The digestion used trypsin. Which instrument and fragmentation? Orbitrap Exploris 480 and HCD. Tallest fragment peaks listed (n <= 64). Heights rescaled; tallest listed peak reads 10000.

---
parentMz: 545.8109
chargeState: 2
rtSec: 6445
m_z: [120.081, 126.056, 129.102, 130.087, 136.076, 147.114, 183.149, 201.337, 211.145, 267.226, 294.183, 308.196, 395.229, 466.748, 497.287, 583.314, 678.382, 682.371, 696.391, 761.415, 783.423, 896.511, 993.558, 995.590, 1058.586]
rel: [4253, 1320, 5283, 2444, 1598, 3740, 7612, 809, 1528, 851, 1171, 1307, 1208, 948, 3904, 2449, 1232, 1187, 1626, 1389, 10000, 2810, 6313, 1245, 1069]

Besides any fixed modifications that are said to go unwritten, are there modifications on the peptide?
Nope.

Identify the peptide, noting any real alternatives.
1. PPISLSTTFK (very strong)

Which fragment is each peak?
y1 147.114, y2 294.183, y5 583.314, y7 783.423, y8 896.511, y9 993.558, y9 2+ 497.287, b3 308.196, b4 395.229, b7 696.391, y1-H2O 129.102, y1-NH3 130.087, b7-H2O 678.382, internal-PI-CO 183.149, internal-PI 211.145, F immonium 120.081

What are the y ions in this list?
y1, y2, y5, y7, y8 and y9.

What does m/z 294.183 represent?
m/z 294.183, ion y2, the last 2 residues (FK), charge 1+.

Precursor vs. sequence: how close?
Since the calculated m/z is 545.8108, the error works out to +0.2 ppm.